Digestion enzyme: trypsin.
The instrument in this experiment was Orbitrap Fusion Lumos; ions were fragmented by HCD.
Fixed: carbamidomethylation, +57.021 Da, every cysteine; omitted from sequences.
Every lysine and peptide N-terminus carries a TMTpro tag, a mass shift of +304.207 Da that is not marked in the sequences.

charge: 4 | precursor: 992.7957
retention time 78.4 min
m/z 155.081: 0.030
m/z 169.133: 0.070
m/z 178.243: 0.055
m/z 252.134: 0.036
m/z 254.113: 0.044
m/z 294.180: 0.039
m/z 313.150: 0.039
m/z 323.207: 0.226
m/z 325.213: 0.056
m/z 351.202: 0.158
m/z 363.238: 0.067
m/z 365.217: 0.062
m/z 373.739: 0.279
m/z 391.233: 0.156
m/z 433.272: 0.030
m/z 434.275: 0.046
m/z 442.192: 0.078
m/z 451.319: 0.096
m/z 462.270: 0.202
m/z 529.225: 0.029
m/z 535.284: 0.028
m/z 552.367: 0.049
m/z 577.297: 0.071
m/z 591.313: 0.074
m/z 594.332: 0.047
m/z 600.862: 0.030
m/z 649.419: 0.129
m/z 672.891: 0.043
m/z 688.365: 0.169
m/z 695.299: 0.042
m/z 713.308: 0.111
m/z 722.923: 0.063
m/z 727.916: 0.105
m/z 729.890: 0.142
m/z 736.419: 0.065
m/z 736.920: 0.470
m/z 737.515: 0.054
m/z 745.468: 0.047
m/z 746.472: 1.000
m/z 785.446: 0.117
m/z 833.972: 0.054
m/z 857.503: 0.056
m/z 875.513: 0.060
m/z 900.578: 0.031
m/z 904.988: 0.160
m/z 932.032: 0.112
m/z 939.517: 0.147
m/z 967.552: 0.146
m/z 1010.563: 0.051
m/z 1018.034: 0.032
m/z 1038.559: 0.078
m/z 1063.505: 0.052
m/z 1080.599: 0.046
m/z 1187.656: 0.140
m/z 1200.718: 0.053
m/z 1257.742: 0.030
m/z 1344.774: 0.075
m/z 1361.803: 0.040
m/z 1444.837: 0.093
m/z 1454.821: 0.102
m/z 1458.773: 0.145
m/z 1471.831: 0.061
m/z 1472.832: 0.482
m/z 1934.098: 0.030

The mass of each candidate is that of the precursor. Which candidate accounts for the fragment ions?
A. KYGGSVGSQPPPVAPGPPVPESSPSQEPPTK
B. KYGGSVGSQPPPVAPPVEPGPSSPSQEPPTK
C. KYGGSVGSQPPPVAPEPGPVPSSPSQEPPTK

C: KYGGSVGSQPPPVAPEPGPVPSSPSQEPPTK. b and y ions matched: 24 for A, 26 for B and 28 for C.

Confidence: 99%
What each peak is: {"internal PG": 155.08, "internal PGP": 252.13, "internal PPV": 294.18, "internal SQP": 313.15, "y3^2": 325.21, "internal PGPV": 351.20, "internal PPVA": 365.22, "y4^2": 373.74, "internal PPPV": 391.23, "internal PSQE": 442.19, "y1": 451.32, "internal PPPVA": 462.27, "internal PGPVPS": 535.28, "y2": 552.37, "internal PEPGPV": 577.30, "internal PPVAPE": 591.31, "y8^2": 594.33, "b6^2": 600.86, "y3": 649.42, "b8^2": 672.89, "b9-18^2": 727.92, "y11^2": 729.89, "b9^2": 736.92, "b1": 737.52, "y4": 746.47, "b10^2": 785.45, "b11^2": 833.97, "y5-18": 857.50, "y5": 875.51, "b2": 900.58, "y15^2": 904.99, "b13^2": 932.03, "b14^2": 967.55, "y17^2": 1018.03, "b16^2": 1080.60, "y8": 1187.66, "b6": 1200.72, "b7": 1257.74, "b8": 1344.77, "a9": 1444.84, "b9-18": 1454.82, "y11": 1458.77, "b9": 1472.83, "b14": 1934.10}